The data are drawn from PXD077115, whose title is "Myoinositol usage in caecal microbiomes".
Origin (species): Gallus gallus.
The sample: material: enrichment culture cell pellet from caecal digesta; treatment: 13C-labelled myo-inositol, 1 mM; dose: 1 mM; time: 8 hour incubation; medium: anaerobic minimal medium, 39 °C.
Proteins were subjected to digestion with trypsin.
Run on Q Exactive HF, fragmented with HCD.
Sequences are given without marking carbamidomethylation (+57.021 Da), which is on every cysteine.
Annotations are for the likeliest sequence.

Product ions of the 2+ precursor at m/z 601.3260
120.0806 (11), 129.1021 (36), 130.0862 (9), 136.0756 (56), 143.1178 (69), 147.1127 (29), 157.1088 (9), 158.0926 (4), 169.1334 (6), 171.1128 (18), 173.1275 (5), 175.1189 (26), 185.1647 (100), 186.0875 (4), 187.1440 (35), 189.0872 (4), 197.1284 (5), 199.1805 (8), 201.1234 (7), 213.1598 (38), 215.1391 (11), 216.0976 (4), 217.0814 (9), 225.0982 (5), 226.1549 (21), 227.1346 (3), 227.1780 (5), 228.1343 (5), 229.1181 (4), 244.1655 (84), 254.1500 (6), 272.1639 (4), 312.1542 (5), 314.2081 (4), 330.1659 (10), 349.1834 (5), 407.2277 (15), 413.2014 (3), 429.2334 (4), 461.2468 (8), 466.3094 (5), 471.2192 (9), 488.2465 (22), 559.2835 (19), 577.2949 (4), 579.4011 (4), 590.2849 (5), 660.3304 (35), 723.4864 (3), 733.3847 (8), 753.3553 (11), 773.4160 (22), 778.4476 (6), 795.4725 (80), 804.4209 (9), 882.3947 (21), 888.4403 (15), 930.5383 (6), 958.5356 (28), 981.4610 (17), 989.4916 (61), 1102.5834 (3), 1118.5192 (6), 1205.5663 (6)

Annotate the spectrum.
y1 +R	175.1189
y4 +PSE	488.2465
y5 +A	559.2835
y6 +T	660.3304
y7 +L	773.4160
y8 +D	888.4403
y9 +T	989.4916
y10 +I	1102.5834
b2 +VI	213.1598
b3 +T	314.2081
b4 +D	429.2334
y1-H2O	157.1088
y1-NH3	158.0926
y4-NH3	471.2192
a2	185.1647
internal-ITD-H2O	312.1542
internal-ITD	330.1659

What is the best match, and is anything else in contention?
VITDLTAPSER [99%]
Apparently also in the isolation window: GITINTSHVEYETANR [z=3] - b2 171.1128, y4 461.2468, y5 590.2849, y6 753.3553, y7 882.3947, y8 981.4610, y9 1118.5192